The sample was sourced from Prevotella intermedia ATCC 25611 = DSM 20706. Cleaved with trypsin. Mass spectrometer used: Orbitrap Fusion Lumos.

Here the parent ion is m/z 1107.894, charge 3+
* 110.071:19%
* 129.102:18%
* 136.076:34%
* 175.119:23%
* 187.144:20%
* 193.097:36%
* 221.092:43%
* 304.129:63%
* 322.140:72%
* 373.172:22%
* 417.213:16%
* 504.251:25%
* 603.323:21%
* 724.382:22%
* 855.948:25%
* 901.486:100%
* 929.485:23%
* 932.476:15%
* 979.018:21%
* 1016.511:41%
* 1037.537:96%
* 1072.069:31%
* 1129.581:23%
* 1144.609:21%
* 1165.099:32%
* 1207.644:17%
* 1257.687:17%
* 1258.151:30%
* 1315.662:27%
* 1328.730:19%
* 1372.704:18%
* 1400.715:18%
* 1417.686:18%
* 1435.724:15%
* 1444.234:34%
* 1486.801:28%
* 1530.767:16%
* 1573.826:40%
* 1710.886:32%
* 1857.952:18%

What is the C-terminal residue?
R, that is, arginine.

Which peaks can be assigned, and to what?
y1: 175.119
y5: 504.251
y6: 603.323
y9: 901.486
y10: 1016.511
y11: 1144.609
y12: 1257.687
y13: 1328.730
y15: 1486.801
y16: 1573.826
y17: 1710.886
y17^2+: 855.948
y18: 1857.952
y18^2+: 929.485
y19^2+: 979.018
y21^2+: 1072.069
y22^2+: 1129.581
y23^2+: 1165.099
y25^2+: 1258.151
y26^2+: 1315.662
y28^2+: 1400.715
y29^2+: 1444.234
b2: 221.092
b3: 322.140
y29-NH3^2+: 1435.724
b3-H2O: 304.129
b4-H2O: 417.213
a2: 193.097
internal-SGLD: 373.172
H immonium: 110.071
Y immonium: 136.076

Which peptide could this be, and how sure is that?
GYTISGLDSVADSVVFHSGTALKDGQIVTNGGR (firm, 99%)

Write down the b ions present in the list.
b2 and b3.

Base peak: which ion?
The peak at m/z 901.486 is the ion y9, which here means the last 9 residues (GQIVTNGGR), charge 1+.